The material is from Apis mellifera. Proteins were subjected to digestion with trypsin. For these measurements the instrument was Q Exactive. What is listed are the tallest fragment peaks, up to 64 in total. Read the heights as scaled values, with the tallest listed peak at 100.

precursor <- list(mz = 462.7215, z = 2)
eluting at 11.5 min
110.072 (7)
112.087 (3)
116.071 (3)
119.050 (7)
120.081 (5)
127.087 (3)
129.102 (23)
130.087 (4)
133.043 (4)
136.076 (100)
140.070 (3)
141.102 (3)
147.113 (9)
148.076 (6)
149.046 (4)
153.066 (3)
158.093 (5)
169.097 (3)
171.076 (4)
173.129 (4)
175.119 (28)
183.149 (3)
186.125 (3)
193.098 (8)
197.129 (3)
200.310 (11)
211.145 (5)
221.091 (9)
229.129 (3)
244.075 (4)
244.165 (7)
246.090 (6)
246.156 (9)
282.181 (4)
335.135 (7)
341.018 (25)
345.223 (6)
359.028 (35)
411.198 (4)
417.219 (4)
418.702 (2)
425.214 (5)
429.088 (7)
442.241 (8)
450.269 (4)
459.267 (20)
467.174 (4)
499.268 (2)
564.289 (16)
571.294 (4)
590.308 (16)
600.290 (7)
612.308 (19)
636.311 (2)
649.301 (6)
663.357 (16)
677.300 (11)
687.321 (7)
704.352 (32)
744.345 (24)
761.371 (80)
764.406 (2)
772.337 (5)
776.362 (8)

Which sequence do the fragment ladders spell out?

Taking the precursor at m/z 462.7215 with its charge of 2+, we get a neutral mass of 923.428 Da.

y series, C-terminal residue first, counted from water plus a proton (19.018):
y1 175.119: +156.101 = R
y2 246.156: +71.037 = A
y3 345.223: +99.067 = V
y4 459.267: +114.044 = N
y5 590.308: +131.041 = M
y6 704.352: +114.044 = N
y7 761.371: +57.019 = G
MH+ exceeds the last y ion by 163.06, corresponding to Y

b ladder as read from the N-terminus, with a proton (1.007) as the base:
b2 221.091: +220.084 = a mass that would fit G + Y
b3 335.135: +114.044 = N

This spectrum was matched to YGNMNVAR, which has a computed mass of 923.428 Da.

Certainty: 99%
Fragment ions: 136.076 imm(Y), 761.371 y7, 704.352 y6, 175.119 y1, 744.345 y7-NH3, 459.267 y4, 590.308 y5, 246.156 y2, 221.091 b2, 442.241 y4-NH3, 193.098 a2, 687.321 y6-NH3, 335.135 b3, 246.090 int. NM, 345.223 y3, 158.093 y1-NH3, 112.087 imm(R-NH3), 229.129 y2-NH3